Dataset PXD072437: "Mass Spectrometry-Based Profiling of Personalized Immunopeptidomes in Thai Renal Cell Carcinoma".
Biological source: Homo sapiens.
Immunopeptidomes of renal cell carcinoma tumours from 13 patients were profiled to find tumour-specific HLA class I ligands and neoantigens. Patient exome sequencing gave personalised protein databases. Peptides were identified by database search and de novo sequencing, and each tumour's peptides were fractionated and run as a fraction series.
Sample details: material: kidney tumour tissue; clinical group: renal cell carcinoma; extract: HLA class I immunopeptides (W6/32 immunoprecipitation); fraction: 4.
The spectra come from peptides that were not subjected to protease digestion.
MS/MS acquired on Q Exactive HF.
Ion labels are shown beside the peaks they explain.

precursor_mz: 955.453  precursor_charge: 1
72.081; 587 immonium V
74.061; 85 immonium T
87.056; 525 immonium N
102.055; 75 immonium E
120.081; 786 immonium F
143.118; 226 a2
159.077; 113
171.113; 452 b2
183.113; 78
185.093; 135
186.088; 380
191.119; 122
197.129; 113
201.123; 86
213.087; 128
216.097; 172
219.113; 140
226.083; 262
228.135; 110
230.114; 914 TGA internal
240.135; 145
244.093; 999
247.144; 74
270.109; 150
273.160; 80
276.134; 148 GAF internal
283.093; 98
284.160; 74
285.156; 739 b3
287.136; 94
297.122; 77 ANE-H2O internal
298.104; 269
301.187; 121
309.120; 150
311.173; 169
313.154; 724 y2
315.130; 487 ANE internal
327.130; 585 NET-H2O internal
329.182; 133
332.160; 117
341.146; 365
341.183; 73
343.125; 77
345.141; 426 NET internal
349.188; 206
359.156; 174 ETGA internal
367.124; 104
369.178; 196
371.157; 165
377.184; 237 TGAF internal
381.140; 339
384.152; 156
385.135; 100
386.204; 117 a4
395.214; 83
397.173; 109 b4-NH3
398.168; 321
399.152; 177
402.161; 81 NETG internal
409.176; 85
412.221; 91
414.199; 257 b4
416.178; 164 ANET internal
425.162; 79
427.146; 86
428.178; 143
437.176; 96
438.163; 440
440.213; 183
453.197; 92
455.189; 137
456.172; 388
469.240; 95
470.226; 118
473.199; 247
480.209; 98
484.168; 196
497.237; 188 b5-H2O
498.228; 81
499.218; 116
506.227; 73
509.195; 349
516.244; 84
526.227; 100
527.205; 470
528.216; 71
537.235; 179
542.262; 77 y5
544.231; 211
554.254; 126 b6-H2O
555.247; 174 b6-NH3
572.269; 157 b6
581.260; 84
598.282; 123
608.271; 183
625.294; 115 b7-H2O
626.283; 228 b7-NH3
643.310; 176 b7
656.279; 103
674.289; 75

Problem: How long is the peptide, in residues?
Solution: Its length is 9 residues.

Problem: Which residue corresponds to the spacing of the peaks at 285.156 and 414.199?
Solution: Subtraction gives 129.043, which matches the residue mass of glutamate (E) (129.043).

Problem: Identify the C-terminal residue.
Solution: Phenylalanine, i.e. F.

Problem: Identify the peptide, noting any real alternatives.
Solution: VANETGAFF - 99%